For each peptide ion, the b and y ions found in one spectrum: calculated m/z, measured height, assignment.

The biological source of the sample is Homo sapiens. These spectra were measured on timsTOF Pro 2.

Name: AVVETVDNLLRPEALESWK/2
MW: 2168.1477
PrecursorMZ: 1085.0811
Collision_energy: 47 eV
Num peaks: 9
333.192 98 y2
420.224 100 y3
500.271 19 b5
662.351 40 y5
714.367 81 b7
959.483 18 y8
1210.679 88 b11
1436.774 19 b13
1570.822 19 y13

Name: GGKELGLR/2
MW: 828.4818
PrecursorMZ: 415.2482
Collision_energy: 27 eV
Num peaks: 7
288.203 12 y2
345.224 34 y3
372.188 11 b4
458.309 42 y4
485.272 5 b5
587.351 100 y5
715.446 31 y6

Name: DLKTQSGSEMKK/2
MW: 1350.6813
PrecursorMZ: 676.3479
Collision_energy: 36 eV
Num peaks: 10
275.208 13 y2
406.248 39 y3
458.261 12 b4
535.291 26 y4
586.320 56 b5
673.352 37 b6
679.344 100 y6
766.376 32 y7
946.448 64 b9
995.483 74 y9

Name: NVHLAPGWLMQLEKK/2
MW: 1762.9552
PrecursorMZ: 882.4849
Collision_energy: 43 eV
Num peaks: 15
275.208 26 y2
351.178 78 b3
464.262 65 b4
517.334 51 y4
535.299 100 b5
645.393 9 y5
776.433 35 y6
889.518 10 y7
1119.577 46 b10
1132.618 32 y9
1229.671 52 y10
1247.635 48 b11
1300.708 43 y11
1413.792 21 y12
1489.762 9 b13